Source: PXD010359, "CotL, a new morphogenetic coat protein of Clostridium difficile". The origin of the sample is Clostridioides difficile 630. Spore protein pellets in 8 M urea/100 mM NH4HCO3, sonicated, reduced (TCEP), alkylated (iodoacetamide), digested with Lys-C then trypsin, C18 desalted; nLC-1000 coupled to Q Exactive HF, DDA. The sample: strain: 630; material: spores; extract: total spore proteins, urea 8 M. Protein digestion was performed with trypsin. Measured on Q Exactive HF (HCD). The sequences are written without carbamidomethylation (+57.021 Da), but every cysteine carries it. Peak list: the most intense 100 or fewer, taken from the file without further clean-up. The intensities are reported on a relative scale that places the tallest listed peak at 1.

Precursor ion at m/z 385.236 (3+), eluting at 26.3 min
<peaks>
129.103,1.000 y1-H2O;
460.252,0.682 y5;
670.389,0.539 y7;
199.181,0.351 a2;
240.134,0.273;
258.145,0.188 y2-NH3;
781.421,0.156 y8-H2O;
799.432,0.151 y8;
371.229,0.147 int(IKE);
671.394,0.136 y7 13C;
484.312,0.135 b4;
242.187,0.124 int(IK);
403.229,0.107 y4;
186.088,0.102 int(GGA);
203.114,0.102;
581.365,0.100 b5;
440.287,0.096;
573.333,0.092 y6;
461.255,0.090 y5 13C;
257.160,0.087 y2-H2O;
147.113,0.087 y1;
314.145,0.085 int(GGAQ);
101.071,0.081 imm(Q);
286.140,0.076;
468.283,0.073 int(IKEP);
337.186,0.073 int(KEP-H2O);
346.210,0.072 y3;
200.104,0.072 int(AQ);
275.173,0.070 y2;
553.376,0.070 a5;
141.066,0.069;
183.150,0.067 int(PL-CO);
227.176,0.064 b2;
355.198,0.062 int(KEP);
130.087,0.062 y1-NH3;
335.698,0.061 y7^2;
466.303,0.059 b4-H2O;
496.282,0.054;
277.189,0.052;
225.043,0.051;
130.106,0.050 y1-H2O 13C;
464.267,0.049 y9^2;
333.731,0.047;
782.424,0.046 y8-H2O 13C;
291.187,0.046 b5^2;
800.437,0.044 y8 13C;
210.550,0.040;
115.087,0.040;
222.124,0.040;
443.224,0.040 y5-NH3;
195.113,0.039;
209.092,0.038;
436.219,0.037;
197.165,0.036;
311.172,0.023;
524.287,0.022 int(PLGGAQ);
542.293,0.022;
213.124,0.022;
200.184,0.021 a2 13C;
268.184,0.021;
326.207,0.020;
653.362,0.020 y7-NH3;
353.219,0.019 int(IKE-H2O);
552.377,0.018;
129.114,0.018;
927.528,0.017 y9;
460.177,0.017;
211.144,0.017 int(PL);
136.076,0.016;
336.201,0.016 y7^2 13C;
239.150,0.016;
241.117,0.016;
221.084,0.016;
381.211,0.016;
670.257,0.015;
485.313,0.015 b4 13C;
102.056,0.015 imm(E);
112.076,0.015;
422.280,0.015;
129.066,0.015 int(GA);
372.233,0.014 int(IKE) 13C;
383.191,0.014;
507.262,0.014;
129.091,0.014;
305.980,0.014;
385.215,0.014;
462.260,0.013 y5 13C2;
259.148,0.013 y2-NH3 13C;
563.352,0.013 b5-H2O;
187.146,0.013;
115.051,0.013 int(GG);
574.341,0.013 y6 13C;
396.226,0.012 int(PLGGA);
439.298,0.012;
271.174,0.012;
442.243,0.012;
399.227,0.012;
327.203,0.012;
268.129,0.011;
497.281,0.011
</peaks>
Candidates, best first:
- IIKEPLGGAQK: 99%
Modifications: none
Molecular formula: C52H92N14O15
Monoisotopic mass: 1152.6867 Da
Share of listed intensity explained: 79%
Bonds covered: 9 of 10
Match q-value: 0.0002
Protein's organism: Clostridioides difficile
Precursor neutral mass: 1152.686 Da
Order taken from the database: none